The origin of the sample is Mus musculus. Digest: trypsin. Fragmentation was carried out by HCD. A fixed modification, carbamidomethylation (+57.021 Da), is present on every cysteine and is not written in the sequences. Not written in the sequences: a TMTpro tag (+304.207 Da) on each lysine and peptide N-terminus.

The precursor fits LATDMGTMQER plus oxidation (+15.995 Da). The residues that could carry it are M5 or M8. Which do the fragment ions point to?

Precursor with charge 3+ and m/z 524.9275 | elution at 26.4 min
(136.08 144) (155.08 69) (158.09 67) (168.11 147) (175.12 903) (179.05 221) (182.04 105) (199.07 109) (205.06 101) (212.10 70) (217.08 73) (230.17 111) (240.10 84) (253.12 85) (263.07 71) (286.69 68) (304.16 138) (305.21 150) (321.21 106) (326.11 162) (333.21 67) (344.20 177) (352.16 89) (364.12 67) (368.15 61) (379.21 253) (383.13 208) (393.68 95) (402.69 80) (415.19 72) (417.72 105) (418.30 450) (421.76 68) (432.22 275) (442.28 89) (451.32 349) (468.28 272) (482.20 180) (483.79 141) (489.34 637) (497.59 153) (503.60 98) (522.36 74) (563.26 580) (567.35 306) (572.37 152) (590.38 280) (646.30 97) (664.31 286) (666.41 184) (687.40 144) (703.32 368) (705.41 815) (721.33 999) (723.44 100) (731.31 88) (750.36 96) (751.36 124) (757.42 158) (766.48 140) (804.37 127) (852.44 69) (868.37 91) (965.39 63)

The modification resides on M5; written in full, LATDM(+15.99)GTMQER. A modification at M5 accounts for y4 at 563.26, y5 at 664.31 and y6 at 721.33, whereas one at M8 does not.

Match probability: 99%
Assigned peaks: 158.09 -> y1-17 | 175.12 -> y1 | 199.07 -> int. TD-18 | 205.06 -> int. M(+15.99)G | 217.08 -> int. TD | 263.07 -> int. DM(+15.99) | 304.16 -> y2 | 305.21 -> cleaved tag | 352.16 -> y6-18^2 | 364.12 -> int. TDM(+15.99) | 415.19 -> y3-17 | 418.30 -> b1 | 432.22 -> y3 | 489.34 -> b2 | 503.60 -> precursor-64^3 | 563.26 -> y4 | 572.37 -> b3-18 | 590.38 -> b3 | 646.30 -> y5-18 | 664.31 -> y5 | 687.40 -> b4-18 | 703.32 -> y6-18 | 705.41 -> b4 | 721.33 -> y6 | 804.37 -> y7-64 | 852.44 -> b5 | 868.37 -> y7 | 965.39 -> y8-18